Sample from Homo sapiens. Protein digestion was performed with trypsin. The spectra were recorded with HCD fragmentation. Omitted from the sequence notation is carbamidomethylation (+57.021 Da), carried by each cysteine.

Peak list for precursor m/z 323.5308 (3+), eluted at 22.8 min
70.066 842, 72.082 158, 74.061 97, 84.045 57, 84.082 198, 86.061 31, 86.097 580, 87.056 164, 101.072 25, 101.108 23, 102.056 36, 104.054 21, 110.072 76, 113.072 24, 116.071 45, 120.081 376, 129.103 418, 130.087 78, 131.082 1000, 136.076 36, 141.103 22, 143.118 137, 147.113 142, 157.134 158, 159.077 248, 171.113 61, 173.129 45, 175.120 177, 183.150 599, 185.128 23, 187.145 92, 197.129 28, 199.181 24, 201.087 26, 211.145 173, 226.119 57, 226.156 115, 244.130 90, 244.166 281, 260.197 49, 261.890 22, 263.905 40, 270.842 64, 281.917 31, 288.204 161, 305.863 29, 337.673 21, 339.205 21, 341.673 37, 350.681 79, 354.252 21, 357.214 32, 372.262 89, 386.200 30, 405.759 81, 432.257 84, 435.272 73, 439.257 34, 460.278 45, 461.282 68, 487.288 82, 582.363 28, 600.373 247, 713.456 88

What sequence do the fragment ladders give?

With m/z 323.5308 and charge 3+, the precursor has a neutral mass of 967.571 Da.

The y ladder begins at 19.018 (water plus a proton) and is read from the C-terminus:
y1 147.113: +128.095 = K
y2 244.166: +97.053 = P
y3 372.262: +128.096 = K
y4 487.288: +115.026 = D
y5 600.373: +113.085 = L/I
y6 713.456: +113.083 = L/I
From the last y ion to the whole peptide (MH+): 255.12 = residues left unassigned

These singly charged ions give only part of the sequence: [255.12]LLDKPK. L stands for leucine or isoleucine, which have the same mass.

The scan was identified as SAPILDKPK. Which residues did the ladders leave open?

SAP weighs 255.122, for the gap of 255.12.
Its calculated mass is 967.570 Da, and the precursor gives 967.571.

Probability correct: 99%
Peaks accounted for: 147.113 (y(1)) | 74.061 (y(1)²⁺) | 244.166 (y(2)) | 372.262 (y(3)) | 487.288 (y(4)) | 600.373 (y(5)) | 713.456 (y(6)) | 405.759 (y(7)²⁺) | 270.842 (y(7)³⁺) | 159.077 (b(2)) | 129.103 (y(1)-H2O) | 130.087 (y(1)-NH3) | 226.156 (y(2)-H2O) | 354.252 (y(3)-H2O) | 582.363 (y(5)-H2O) | 131.082 (a(2)) | 183.150 (int. PI-CO) | 211.145 (int. PI) | 244.130 (int. DK) | 357.214 (int. LDK) | 439.257 (int. PILD) | 70.066 (immonium P) | 84.082 (immonium K-NH3) | 86.097 (immonium L/I) | 101.108 (immonium K)